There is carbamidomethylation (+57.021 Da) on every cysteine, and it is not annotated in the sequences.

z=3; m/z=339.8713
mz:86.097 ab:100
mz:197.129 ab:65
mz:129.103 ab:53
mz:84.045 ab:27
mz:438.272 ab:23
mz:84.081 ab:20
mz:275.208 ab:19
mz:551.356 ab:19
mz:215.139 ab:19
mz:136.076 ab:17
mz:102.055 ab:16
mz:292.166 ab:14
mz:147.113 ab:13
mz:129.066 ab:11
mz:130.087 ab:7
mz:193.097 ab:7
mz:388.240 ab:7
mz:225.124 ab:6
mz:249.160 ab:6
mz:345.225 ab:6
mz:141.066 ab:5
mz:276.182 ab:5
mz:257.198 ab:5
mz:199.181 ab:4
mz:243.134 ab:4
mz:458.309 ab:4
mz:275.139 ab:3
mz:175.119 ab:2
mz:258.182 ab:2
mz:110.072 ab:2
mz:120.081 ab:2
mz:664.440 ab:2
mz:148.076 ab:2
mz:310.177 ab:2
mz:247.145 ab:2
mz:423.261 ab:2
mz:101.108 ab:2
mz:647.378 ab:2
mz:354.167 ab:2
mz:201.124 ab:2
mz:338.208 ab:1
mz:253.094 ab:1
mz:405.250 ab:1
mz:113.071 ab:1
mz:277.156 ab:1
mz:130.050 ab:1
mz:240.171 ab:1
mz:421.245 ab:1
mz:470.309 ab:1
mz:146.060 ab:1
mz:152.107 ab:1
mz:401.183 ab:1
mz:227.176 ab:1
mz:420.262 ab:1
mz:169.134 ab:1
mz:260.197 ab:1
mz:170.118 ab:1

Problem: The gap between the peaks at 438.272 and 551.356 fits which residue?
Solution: Observed difference: 113.084. Matching residue: leucine or isoleucine (L/I). Residue mass: 113.084.

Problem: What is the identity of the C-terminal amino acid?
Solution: K, that is, lysine.

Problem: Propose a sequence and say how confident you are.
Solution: [Glu->pyro-Glu]-ELEILYKK
Confidence in the match: near certain

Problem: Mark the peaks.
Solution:
147.113 y1 +K
275.208 y2 +K
438.272 y3 +Y
551.356 y4 +L
276.182 y4++
664.440 y5 +I
225.124 b2 +[Glu->pyro-Glu]-EL
354.167 b3 +E
129.103 y1-H2O
130.087 y1-NH3
257.198 y2-H2O
258.182 y2-NH3
420.262 y3-H2O
421.245 y3-NH3
388.240 y6-H2O++
84.045 a1
197.129 a2
199.181 int. IL-CO
215.139 int. LE-CO
227.176 int. IL
243.134 int. LE
249.160 int. LY-CO
277.156 int. LY
292.166 int. YK
405.250 int. LYK
84.081 imm(K-NH3)
86.097 imm(L/I)
101.108 imm(K)
102.055 imm(E)
136.076 imm(Y)

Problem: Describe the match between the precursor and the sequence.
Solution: m/z calculated: 339.8708. Resulting error: +1.4 ppm.

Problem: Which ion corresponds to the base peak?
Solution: m/z 86.097: imm(L/I), the immonium ion of leucine or isoleucine.

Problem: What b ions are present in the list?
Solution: b2 and b3.

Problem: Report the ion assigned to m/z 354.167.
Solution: Identity of m/z 354.167: b3 - the first 3 residues (ELE), charge 1+.